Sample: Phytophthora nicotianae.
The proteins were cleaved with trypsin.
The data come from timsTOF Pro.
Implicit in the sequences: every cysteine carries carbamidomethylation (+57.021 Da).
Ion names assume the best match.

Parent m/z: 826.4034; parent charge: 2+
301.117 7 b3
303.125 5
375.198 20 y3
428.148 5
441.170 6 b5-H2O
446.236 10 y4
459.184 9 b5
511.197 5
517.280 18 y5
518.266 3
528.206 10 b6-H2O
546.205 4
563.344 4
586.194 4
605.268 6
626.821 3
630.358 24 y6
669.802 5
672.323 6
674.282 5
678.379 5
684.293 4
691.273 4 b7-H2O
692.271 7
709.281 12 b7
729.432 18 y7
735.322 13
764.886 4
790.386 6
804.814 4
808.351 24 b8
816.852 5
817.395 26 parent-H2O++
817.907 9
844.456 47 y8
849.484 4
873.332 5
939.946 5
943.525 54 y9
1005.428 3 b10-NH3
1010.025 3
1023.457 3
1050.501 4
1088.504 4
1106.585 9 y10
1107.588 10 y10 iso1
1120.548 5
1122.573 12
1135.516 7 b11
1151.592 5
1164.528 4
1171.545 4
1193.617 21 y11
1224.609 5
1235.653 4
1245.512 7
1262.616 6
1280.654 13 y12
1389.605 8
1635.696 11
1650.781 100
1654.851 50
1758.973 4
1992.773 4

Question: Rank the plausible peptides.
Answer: ANDASSYVDVIAAAER [0.99]

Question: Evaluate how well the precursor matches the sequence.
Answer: The calculated m/z is 826.3997, so the error is +4.4 ppm.

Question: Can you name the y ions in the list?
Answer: y3, y4, y5, y6, y7, y8, y9, y10, y11 and y12.